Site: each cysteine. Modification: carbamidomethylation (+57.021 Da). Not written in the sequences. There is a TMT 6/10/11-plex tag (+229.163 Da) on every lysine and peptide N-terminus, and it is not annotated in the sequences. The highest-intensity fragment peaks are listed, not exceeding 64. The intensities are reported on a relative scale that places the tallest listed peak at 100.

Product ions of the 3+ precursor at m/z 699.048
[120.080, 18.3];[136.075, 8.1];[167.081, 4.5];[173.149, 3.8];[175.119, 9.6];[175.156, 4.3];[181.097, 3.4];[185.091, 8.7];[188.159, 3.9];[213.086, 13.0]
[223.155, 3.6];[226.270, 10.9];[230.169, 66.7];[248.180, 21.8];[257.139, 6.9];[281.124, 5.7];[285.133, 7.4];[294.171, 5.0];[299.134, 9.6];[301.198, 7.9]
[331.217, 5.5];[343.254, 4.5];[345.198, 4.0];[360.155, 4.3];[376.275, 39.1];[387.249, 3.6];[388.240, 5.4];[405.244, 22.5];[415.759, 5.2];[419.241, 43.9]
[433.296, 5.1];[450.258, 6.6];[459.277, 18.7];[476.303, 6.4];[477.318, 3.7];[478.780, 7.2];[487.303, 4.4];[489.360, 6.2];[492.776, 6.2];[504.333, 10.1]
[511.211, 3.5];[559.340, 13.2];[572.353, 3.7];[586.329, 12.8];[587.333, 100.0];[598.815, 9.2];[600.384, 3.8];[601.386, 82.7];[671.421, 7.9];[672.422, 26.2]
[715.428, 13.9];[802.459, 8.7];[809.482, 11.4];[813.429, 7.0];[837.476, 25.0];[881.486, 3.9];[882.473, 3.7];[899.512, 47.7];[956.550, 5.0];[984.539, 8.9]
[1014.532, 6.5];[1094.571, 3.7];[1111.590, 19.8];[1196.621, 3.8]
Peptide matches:
1. TGAQIHFPDPSNPQK [confident]
Molecular formula: C88[13C]8H149N23[15N]2O27
Monoisotopic mass: 2094.1264 Da
Intensity explained: 76%
Bonds covered: 13 of 14
Protein's organism: Homo sapiens
Stretches of unproven order: I5-H6
Peak identities:
[120.080, 18.3] Imm-F;[136.075, 8.1] none;[167.081, 4.5] int PS-H2O;[173.149, 3.8] none;[175.119, 9.6] none;[175.156, 4.3] none;[181.097, 3.4] none;[185.091, 8.7] int PS;[188.159, 3.9] none;[213.086, 13.0] int PD
[223.155, 3.6] none;[226.270, 10.9] none;[230.169, 66.7] whole tag;[248.180, 21.8] none;[257.139, 6.9] int HF-CO;[281.124, 5.7] int PSN-H2O;[285.133, 7.4] int HF;[294.171, 5.0] none;[299.134, 9.6] int PSN;[301.198, 7.9] y3++
[331.217, 5.5] b1;[343.254, 4.5] none;[345.198, 4.0] none;[360.155, 4.3] int FPD;[376.275, 39.1] y1;[387.249, 3.6] none;[388.240, 5.4] b2;[405.244, 22.5] none;[415.759, 5.2] none;[419.241, 43.9] b6++
[433.296, 5.1] none;[450.258, 6.6] y6++;[459.277, 18.7] b3;[476.303, 6.4] none;[477.318, 3.7] none;[478.780, 7.2] none;[487.303, 4.4] y2-NH3;[489.360, 6.2] none;[492.776, 6.2] b7++;[504.333, 10.1] y2
[511.211, 3.5] int PDPSN;[559.340, 13.2] a4;[572.353, 3.7] none;[586.329, 12.8] none;[587.333, 100.0] b4;[598.815, 9.2] b9++;[600.384, 3.8] none;[601.386, 82.7] y3;[671.421, 7.9] none;[672.422, 26.2] none
[715.428, 13.9] y4;[802.459, 8.7] y5;[809.482, 11.4] a6;[813.429, 7.0] none;[837.476, 25.0] b6;[881.486, 3.9] none;[882.473, 3.7] none;[899.512, 47.7] y6;[956.550, 5.0] a7;[984.539, 8.9] b7
[1014.532, 6.5] y7;[1094.571, 3.7] y8-NH3;[1111.590, 19.8] y8;[1196.621, 3.8] b9

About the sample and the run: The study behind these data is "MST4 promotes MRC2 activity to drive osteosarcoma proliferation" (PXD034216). This one is from Homo sapiens. Recorded for this sample: strain: SaOS-2; material: osteosarcoma cells; tmt mix: MST4 overexpression and empty vector control, three replicates each. Protein cleavage by trypsin. Instrument: Orbitrap Fusion; fragmentation: HCD.